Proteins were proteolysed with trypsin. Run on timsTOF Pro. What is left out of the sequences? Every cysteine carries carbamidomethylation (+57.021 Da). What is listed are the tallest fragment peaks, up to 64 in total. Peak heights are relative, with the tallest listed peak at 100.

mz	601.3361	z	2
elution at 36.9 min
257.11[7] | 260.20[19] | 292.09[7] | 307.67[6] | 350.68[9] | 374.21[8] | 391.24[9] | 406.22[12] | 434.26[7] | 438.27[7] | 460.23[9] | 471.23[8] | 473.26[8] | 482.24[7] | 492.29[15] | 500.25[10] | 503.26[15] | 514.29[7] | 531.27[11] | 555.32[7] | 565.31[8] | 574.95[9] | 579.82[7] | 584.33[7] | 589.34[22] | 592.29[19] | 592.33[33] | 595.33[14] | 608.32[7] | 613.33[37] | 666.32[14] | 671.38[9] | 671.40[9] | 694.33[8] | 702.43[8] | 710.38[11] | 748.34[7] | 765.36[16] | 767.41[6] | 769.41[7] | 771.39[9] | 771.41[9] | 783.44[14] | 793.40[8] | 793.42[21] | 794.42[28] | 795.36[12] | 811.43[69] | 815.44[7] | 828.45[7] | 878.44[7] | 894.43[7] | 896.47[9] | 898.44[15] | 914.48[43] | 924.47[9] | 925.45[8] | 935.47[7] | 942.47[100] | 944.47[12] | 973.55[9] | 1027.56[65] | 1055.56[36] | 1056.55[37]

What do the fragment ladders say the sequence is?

Charge 2+ and m/z 601.3361 put the neutral mass of the precursor at 1200.658 Da.

Reading from the C-terminal end, the y series starts at water plus a proton (19.018):
y2 260.20: +241.18 = possibly K + L/I
y3 391.24: +131.04 = M
y4 492.29: +101.05 = T
y5 589.34: +97.05 = P
y6 702.43: +113.09 = L/I
y8 973.55: +271.12 = possibly D + R
Between the last y ion and the whole peptide (MH+): 228.11 = possibly D + L/I, or E + V

The b series goes from the N-terminus, and its starting value is a proton (1.007):
b 500.25: +499.24 = an unread stretch
b 613.33: +113.08 = L/I
b 710.38: +97.05 = P
b 811.43: +101.05 = T
b 942.47: +131.04 = M
b 1055.56: +113.09 = L/I
MH+ minus water minus the last b ion: 128.09 = K

These singly charged ions give only part of the sequence: [228.11 Da][271.12 Da]LPTMLK. I and L are not distinguished.

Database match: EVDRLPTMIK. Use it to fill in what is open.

EV weighs 228.111, for the gap of 228.11.
DR weighs 271.128, for the gap of 271.12.
Total: 1200.654 Da calculated, 1200.658 Da from the precursor.

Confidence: near certain, 99%
Explained peaks:
260.20 y2
374.21 y3-NH3
391.24 y3
406.22 b7²⁺
482.24 b4-H2O
492.29 y4
500.25 b4
589.34 y5
592.33 p-H2O²⁺
595.33 b5-H2O
613.33 b5
702.43 y6
710.38 b6
783.44 a7
793.42 b7-H2O
794.42 b7-NH3
811.43 b7
914.48 a8
924.47 b8-H2O
925.45 b8-NH3
942.47 b8
973.55 y8
1027.56 a9
1055.56 b9
1056.55 b9 M+1